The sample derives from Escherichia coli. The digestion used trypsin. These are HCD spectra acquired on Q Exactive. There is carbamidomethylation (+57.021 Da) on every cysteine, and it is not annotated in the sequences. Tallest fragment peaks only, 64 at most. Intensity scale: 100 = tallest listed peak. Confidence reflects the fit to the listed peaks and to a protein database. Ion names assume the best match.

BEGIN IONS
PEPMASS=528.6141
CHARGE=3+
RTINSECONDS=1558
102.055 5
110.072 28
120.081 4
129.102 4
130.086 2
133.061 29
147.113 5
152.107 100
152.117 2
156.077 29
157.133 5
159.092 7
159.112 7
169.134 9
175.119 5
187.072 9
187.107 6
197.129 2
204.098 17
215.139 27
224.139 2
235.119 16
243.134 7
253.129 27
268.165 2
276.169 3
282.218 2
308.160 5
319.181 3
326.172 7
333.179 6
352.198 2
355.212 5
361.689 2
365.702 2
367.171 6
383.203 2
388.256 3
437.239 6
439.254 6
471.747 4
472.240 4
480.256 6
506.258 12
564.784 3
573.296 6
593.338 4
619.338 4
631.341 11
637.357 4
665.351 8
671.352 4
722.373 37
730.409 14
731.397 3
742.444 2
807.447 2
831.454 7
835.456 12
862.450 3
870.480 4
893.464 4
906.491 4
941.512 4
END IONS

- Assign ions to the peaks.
  y1 +H at 156.08 | y2 +P at 253.13 | y3 +N at 367.17 | y4 +I at 480.26 | y5 +L at 593.34 | y6 +H at 730.41 | y6(2+) at 365.70 | y7 +T at 831.45 | y9(2+) +WQ at 573.30 | y10(2+) +K(+68.03) at 671.35 | b2 +LE at 243.13 | b3 +K(+68.03) at 439.25 | y2-H2O at 235.12 | y8-NH3(2+) at 471.75 | y9-NH3(2+) at 564.78 | a2 at 215.14 | int THL at 352.20 | imm E at 102.06 | imm H at 110.07 | imm W at 159.09

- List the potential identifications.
  LEK(+68.03)WQTHLINPH (very likely, 90%)